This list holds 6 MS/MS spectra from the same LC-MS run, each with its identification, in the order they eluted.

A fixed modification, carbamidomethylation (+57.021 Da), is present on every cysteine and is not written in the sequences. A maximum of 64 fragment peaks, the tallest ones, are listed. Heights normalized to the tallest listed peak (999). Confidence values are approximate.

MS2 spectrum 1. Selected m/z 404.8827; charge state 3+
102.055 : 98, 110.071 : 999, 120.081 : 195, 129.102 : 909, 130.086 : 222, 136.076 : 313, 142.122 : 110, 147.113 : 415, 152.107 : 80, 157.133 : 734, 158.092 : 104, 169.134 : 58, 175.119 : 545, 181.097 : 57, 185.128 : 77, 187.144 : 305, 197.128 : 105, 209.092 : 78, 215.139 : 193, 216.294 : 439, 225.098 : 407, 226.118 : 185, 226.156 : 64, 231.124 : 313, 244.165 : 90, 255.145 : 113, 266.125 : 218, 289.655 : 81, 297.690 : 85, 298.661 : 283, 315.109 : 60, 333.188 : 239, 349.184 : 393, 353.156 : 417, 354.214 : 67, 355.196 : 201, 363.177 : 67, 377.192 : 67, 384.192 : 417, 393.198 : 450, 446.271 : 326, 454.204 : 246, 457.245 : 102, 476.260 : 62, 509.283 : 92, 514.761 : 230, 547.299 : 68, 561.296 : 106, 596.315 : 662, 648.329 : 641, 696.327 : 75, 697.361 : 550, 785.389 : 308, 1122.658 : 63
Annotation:
m/z 175.119: y_1
m/z 333.188: y_3
m/z 446.271: y_4
m/z 561.296: y_5
m/z 648.329: y_6
m/z 785.389: y_7
m/z 393.198: y_7^2
m/z 457.245: y_8^2
m/z 514.761: y_9^2
m/z 185.128: b_2
m/z 384.192: b_7^2
m/z 158.092: y_1-NH3
m/z 547.299: b_5-H2O
m/z 157.133: a_2
m/z 110.071: immonium H
Sequence: ALDKHSDLSAR
Match confidence: very strong, 99%

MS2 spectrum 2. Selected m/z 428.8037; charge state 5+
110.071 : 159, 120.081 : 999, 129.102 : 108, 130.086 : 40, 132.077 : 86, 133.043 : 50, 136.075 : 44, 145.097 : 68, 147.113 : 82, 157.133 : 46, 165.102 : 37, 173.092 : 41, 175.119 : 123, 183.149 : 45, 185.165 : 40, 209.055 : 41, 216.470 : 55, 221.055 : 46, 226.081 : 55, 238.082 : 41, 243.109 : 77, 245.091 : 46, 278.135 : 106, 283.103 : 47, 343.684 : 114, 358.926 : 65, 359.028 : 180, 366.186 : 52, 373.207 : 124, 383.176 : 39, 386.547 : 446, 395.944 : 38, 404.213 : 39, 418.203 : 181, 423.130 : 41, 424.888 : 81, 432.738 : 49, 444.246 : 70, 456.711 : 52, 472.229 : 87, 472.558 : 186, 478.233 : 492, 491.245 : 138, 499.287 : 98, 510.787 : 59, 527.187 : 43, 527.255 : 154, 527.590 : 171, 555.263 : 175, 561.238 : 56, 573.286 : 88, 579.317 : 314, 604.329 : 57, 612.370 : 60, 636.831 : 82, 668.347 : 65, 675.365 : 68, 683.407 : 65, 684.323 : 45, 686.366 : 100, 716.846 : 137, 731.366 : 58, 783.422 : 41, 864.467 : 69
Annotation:
m/z 175.119: y_1
m/z 418.203: y_3
m/z 555.263: y_4
m/z 278.135: y_4^2
m/z 668.347: y_5
m/z 864.467: y_7
m/z 432.738: y_7^2
m/z 510.787: y_8^2
m/z 579.317: y_9^2
m/z 386.547: y_9^3
m/z 636.831: y_10^2
m/z 424.888: y_10^3
m/z 716.846: y_11^2
m/z 478.233: y_11^3
m/z 527.255: y_12^3
m/z 243.109: b_2
m/z 561.238: b_5
m/z 226.081: b_2-NH3
m/z 283.103: b_3-NH3
m/z 423.130: internal-FCD
m/z 110.071: immonium H
m/z 120.081: immonium F
m/z 133.043: immonium C(cam)
m/z 527.590: y_12^3 isotope
Sequence: NQGNFFCDHRPVIHNER
Match confidence: very strong, 99%

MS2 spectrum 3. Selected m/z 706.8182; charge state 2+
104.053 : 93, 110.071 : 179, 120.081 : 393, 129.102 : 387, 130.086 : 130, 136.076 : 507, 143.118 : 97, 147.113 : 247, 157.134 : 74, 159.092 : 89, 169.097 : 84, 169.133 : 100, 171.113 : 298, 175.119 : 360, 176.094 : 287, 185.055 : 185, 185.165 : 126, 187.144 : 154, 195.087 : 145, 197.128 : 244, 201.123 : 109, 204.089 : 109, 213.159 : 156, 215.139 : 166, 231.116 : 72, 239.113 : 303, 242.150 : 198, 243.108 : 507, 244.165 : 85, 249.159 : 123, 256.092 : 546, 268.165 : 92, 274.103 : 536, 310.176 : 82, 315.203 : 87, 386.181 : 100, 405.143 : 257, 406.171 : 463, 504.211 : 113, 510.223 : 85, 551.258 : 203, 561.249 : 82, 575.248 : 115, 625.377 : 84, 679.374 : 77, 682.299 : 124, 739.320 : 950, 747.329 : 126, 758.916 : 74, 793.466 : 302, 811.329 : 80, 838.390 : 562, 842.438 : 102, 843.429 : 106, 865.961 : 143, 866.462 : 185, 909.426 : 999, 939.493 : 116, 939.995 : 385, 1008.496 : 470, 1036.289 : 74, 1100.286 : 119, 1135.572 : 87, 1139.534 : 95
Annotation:
m/z 175.119: y_1
m/z 551.258: y_5
m/z 682.299: y_6
m/z 739.320: y_7
m/z 838.390: y_8
m/z 909.426: y_9
m/z 1008.496: y_10
m/z 1139.534: y_11
m/z 274.103: b_3
m/z 405.143: b_4
m/z 504.211: b_5
m/z 575.248: b_6
m/z 185.055: b_2-H2O
m/z 256.092: b_3-H2O
m/z 104.053: immonium M
Sequence: DSAMVAVGMGMTSR
Match confidence: very strong, 99%

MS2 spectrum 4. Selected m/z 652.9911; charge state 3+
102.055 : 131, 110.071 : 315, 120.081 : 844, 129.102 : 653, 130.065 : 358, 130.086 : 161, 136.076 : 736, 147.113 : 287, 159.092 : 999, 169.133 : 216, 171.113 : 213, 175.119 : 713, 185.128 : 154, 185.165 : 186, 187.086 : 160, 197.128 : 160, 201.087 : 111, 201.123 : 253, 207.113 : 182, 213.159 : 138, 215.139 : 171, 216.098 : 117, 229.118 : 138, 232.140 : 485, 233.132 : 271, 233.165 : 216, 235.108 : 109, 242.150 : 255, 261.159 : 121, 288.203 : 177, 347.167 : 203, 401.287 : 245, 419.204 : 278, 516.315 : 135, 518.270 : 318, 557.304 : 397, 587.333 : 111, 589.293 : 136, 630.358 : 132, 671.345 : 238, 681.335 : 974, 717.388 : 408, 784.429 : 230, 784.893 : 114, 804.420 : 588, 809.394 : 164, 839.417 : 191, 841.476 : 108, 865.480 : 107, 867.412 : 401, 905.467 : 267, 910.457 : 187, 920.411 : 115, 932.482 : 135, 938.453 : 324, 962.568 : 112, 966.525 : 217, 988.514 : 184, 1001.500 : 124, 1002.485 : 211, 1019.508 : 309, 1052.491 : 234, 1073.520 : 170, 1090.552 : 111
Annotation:
m/z 175.119: y_1
m/z 288.203: y_2
m/z 401.287: y_3
m/z 516.315: y_4
m/z 630.358: y_5
m/z 717.388: y_6
m/z 804.420: y_7
m/z 905.467: y_8
m/z 1019.508: y_9
m/z 1090.552: y_10
m/z 419.204: b_3
m/z 518.270: b_4
m/z 681.335: b_5
m/z 867.412: b_6
m/z 938.453: b_7
m/z 1052.491: b_8
m/z 1001.500: y_9-H2O
m/z 1002.485: y_9-NH3
m/z 1073.520: y_10-NH3
m/z 839.417: a_6
m/z 910.457: a_7
m/z 201.123: internal-DI-CO
m/z 216.098: internal-NT
m/z 229.118: internal-DI
m/z 120.081: immonium F
m/z 136.076: immonium Y
m/z 159.092: immonium W
Sequence: RFDVYWANTSSNDIIR
Match confidence: very strong, 99%

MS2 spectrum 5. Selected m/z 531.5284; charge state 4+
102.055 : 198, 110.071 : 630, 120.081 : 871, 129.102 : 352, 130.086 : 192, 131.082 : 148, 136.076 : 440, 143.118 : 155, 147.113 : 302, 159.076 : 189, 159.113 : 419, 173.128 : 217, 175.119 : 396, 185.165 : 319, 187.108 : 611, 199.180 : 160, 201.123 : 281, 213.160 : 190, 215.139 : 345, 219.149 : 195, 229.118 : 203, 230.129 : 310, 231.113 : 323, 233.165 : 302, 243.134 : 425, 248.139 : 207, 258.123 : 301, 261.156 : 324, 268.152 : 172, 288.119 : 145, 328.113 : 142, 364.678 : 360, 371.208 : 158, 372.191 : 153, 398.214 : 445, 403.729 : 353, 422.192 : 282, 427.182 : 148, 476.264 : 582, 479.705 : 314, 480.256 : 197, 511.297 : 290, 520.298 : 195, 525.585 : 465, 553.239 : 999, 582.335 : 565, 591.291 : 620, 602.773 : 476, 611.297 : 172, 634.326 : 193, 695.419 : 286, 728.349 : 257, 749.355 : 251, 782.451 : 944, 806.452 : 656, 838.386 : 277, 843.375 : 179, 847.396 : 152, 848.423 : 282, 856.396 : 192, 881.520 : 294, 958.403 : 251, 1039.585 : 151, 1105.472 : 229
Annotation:
m/z 147.113: y_1
m/z 261.156: y_2
m/z 131.082: y_2^2
m/z 398.214: y_3
m/z 511.297: y_4
m/z 582.335: y_5
m/z 695.419: y_6
m/z 782.451: y_7
m/z 881.520: y_8
m/z 1039.585: y_10
m/z 520.298: y_10^2
m/z 215.139: b_2
m/z 480.256: b_4
m/z 611.297: b_5
m/z 856.396: b_8
m/z 129.102: y_1-H2O
m/z 130.086: y_1-NH3
m/z 838.386: b_8-H2O
m/z 288.119: internal-ESA
m/z 102.055: immonium E
m/z 110.071: immonium H
Sequence: LTHQMSASVESAVSLALHNK
Match confidence: very strong, 99%

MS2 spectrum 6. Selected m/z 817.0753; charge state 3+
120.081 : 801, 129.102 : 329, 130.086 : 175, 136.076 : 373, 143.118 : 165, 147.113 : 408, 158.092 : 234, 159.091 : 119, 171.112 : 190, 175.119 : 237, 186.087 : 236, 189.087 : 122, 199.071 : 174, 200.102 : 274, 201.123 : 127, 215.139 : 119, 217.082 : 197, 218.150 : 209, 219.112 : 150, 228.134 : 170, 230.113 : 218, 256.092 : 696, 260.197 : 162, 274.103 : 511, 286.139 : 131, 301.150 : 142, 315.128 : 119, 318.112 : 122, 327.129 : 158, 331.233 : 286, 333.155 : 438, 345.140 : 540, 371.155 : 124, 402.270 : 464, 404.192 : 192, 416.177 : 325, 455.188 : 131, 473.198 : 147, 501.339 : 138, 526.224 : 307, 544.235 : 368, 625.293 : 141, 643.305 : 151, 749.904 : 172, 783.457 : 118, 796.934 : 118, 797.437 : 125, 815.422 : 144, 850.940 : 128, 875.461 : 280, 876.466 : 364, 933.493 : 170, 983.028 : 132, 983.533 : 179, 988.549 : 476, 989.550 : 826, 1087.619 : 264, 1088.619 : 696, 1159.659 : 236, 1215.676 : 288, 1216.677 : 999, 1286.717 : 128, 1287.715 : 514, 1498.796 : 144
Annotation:
m/z 147.113: y_1
m/z 218.150: y_2
m/z 331.233: y_3
m/z 402.270: y_4
m/z 783.457: y_7
m/z 1498.796: y_15
m/z 749.904: y_15^2
m/z 815.422: y_16^2
m/z 850.940: y_17^2
m/z 186.087: b_2
m/z 333.155: b_3
m/z 404.192: b_4
m/z 129.102: y_1-H2O
m/z 130.086: y_1-NH3
m/z 201.123: y_2-NH3
m/z 158.092: a_2
m/z 286.139: internal-AVD
m/z 318.112: internal-DMA
m/z 120.081: immonium F
Sequence: NAFAVDMAMGGSSNTVLHMLAIAK
Match confidence: strong, 90%
Probable co-eluting peptide: DTGAAGAVLNEMVAAIK [z=2] - b_2 217.082, y_2 260.197, b_3 274.103, b_4 345.140, b_5 416.177, b_6 473.198, y_5 501.339, b_7 544.235, b_8 643.305, y_8 875.461, y_9 988.549, y_10 1087.619, y_12 1215.676, y_13 1286.717

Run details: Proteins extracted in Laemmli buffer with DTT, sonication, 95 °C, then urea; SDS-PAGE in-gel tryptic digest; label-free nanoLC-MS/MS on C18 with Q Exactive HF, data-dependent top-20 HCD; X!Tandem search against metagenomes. The sample: organism: microbial mat metagenome (Epsilon- and Gammaproteobacteria); material: filamentous microbial biofilm; setting: shallow-water marine gas vent, about 3 m depth; extract: total protein, Laemmli buffer and urea, in-gel trypsin digest; method: label-free nanoLC-MS/MS, C18, Q Exactive HF, data-dependent acquisition. Digest: trypsin.